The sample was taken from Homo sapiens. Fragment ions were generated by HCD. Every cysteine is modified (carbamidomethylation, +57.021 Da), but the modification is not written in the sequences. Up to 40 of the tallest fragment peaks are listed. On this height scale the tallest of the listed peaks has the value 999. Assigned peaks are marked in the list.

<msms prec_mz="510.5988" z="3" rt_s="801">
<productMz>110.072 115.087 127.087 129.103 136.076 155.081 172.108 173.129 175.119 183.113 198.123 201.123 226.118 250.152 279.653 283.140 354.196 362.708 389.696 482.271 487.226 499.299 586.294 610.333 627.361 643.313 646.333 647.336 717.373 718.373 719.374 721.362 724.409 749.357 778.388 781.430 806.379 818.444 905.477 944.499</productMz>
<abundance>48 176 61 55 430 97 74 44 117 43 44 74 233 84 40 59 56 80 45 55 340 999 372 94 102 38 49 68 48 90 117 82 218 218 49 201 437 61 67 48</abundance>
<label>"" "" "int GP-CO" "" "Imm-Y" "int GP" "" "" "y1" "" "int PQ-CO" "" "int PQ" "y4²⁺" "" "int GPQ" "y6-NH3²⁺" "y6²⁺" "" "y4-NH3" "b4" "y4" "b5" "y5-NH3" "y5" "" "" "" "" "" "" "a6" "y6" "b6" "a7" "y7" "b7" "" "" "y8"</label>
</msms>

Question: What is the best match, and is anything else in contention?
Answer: SRQDVYGPQPQVR
Match confidence: 99%
Also possible: none

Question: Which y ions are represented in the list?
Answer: y1, y4, y5, y6, y7 and y8.

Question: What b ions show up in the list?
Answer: b4, b5, b6 and b7.